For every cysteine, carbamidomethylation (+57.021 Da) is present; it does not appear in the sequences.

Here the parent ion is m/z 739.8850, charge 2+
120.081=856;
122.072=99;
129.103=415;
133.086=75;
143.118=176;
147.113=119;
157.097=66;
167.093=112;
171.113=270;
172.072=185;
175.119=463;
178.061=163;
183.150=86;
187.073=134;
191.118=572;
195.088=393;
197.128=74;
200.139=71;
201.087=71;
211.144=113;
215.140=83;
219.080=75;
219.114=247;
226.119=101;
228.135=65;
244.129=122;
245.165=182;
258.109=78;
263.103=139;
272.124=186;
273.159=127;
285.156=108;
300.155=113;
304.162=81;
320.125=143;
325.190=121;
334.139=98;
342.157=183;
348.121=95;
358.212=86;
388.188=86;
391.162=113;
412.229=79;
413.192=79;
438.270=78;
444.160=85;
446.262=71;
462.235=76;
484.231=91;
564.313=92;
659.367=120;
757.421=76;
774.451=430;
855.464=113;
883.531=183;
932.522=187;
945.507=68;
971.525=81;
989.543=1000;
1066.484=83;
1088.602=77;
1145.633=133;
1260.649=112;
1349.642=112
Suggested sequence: AFN(+0.98)GVGGTPLFIER (0.99)
Precursor mass error: -0.7 ppm
Backbone bonds with an ion: 9 of 13
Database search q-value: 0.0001
From protein: Glutamate-1-semialdehyde 2,1-aminomutase (hemL, B4EUE1)
Position in protein: 25-38
Taxon: Proteus mirabilis
Precursor neutral mass: 1477.755 Da
Fragment assignments: 120.081: imm. F, 129.103: int(GV-CO), 157.097: int(GV), 175.119: y1, 183.150: int(PL-CO), 191.118: a2, 211.144: int(PL), 219.114: b2, 263.103: int(FN(+0.98)), 272.124: int(N(+0.98)GV), 304.162: y2, 320.125: int(FN(+0.98)G), 334.139: b3, 358.212: int(PLF), 391.162: b4, 564.313: y4, 757.421: y6-NH3, 774.451: y6, 932.522: y8, 971.525: y9-H2O, 989.543: y9, 1088.602: y10, 1145.633: y11, 1260.649: y12

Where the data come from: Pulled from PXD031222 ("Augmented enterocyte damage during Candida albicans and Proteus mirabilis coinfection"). Organisms in this study: Candida albicans and Proteus mirabilis HI4320. Sample conditions: strain: HI4320; medium: KBM cell culture medium; treatment: none (unconditioned medium); time: 5 h. The proteins had been digested by trypsin. What were the spectra measured on? Q Exactive HF.